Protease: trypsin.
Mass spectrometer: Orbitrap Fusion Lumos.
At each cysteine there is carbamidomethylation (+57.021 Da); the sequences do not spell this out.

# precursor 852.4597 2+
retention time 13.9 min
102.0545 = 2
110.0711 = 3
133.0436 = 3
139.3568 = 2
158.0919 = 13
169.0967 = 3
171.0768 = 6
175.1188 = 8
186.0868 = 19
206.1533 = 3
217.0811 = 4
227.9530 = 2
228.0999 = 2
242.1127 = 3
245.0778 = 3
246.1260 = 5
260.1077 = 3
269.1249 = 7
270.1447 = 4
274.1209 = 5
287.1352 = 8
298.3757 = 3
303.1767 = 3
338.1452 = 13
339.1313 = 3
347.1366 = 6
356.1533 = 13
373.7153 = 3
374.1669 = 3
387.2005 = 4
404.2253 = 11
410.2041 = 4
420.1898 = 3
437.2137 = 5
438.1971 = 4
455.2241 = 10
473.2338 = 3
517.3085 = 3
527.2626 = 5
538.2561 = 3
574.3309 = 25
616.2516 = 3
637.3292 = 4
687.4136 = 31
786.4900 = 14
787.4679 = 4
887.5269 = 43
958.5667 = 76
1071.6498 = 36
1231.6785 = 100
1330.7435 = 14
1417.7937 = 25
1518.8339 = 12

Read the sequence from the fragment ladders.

A precursor at m/z 852.4597 with charge 2+ means a neutral mass of 1702.905 Da.

The y ions, taken from the C-terminus, build up from water plus a proton (19.018):
y1 175.1188: +156.1010 = R
y? 303.1767: +128.0579 = possibly Q, or A + G
y? 404.2253: +101.0486 = T
y? 517.3085: +113.0832 = L/I
y? 574.3309: +57.0224 = G
y? 687.4136: +113.0827 = L/I
y? 786.4900: +99.0764 = V
y? 887.5269: +101.0369 = T
y? 958.5667: +71.0398 = A
y? 1071.6498: +113.0831 = L/I
y? 1231.6785: +160.0287 = C(+57.02)
y? 1330.7435: +99.0650 = V
y? 1417.7937: +87.0502 = S
y? 1518.8339: +101.0402 = T
Gap between the last y ion and the whole peptide (MH+): 185.08 = possibly A + N, or G + Q

Reading from the N-terminal end, the b series starts at a proton (1.007):
b2 186.0868: +185.0795 = possibly A + N, or G + Q
b3 287.1352: +101.0484 = T
b4 374.1669: +87.0317 = S
b5 473.2338: +99.0669 = V

Result: [185.0795 Da]TSVCLATVLGLT[128.0579 Da]R, incomplete where a mass is shown. Each L may be isoleucine.

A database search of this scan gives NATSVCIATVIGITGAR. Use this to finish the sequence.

NA accounts for the 185.0795 gap (calc. 185.080).
GA accounts for the 128.0579 gap (calc. 128.059).
Whole peptide: calculated 1702.904 Da, measured 1702.905.

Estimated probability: 99%
Fragment matches:
imm C(cam): 133.04
a2: 158.09
y1: 175.12
b2: 186.09
int(CI-CO): 246.13
int(VC): 260.11
b3-H2O: 269.12
int(CI): 274.12
b3: 287.14
y3: 303.18
int(SVC): 347.14
b4-H2O: 356.15
b4: 374.17
y4-NH3: 387.20
y4: 404.23
b5-H2O: 455.22
b5: 473.23
y5: 517.31
y6: 574.33
y7: 687.41
y8: 786.49
y9: 887.53
y10: 958.57
y11: 1071.65
y12: 1231.68
y13: 1330.74
y14: 1417.79
y15: 1518.83